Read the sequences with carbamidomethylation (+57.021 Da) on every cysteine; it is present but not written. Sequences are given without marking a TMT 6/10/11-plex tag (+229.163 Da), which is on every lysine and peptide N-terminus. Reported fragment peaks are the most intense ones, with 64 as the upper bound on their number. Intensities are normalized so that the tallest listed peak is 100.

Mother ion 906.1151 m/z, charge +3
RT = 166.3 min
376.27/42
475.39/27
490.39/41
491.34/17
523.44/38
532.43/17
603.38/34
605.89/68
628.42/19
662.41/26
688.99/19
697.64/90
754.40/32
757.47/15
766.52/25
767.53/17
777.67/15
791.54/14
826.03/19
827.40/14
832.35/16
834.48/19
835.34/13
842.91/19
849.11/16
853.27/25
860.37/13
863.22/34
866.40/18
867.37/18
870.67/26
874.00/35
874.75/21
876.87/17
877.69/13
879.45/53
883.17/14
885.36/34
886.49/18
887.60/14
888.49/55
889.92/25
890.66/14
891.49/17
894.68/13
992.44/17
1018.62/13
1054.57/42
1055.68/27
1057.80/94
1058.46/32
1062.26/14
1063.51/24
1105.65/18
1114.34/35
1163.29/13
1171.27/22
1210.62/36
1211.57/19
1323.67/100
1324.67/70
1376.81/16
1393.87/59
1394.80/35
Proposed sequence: VSECEASAM(ox)LPLECQYLNK
Confidence: 99%
Next best: none
Modified residues: oxidation on M9
Formula: C110[13C]8H192N26[15N]2O38S3
Explained intensity: 57%
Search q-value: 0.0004
Fragment ions:
mz,ion
376.27,y1
490.39,y2
491.34,y2 isotope
603.38,y3
605.89,b9++
662.41,b10++
697.64,y9++
754.40,y10++
766.52,y4
827.40,y11++
834.48,b5
863.22,y12++
894.68,y5
992.44,b7
1054.57,y6
1055.68,y6 isotope
1057.80,b16++
1063.51,b8
1114.34,b17++
1171.27,b18++
1210.62,b9
1211.57,b9 isotope
1323.67,b10
1324.67,b10 isotope
1376.81,y9-NH3
1393.87,y9
1394.80,y9 isotope

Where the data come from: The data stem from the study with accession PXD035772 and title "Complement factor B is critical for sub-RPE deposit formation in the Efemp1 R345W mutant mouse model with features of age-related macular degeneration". Source species: Mus musculus. Proteins were cut into peptides with trypsin. Measured on Orbitrap Fusion Lumos (CID). Low-resolution MS/MS; allow 0.5 m/z on fragment masses.